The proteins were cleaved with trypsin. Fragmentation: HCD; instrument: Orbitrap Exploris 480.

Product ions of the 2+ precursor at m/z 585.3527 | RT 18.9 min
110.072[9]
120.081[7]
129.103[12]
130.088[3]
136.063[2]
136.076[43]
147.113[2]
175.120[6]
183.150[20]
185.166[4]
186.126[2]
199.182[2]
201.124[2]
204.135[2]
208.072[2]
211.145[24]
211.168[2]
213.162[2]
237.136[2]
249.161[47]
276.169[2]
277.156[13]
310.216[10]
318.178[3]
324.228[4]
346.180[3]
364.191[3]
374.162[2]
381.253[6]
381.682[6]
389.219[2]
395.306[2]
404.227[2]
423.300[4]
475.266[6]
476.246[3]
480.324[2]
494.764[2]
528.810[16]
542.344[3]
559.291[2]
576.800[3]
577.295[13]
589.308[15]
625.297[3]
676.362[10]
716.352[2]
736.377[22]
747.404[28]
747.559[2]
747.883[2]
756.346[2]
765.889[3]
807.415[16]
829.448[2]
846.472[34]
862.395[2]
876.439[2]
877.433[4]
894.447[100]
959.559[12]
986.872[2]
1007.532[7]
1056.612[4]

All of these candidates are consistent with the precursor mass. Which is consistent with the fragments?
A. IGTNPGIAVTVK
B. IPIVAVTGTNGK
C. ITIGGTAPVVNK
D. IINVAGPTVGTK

B; IPIVAVTGTNGK.

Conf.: 99%
Assignments: 129.10: y1-H2O, 130.09: y1-NH3, 147.11: y1, 183.15: a2, 186.13: y2-H2O, 204.14: y2, 211.15: b2, 310.22: internal PIV, 318.18: y3, 324.23: b3, 381.25: internal PIVA, 395.31: a4, 423.30: b4, 476.25: y5, 480.32: internal PIVAV, 528.81: y11^2, 559.29: y6-H2O, 577.30: y6, 676.36: y7, 747.40: y8, 829.45: y9-NH3, 846.47: y9, 959.56: y10, 1056.61: y11
Probably co-isolated: YLSAFNAQTR (2+, m/z 585.80): 175.12: y1, 276.17: y2, 277.16: b2, 364.19: b3, 404.23: y3, 475.27: y4, 589.31: y5, 736.38: y6, 807.42: y7, 894.45: y8, 1007.53: y9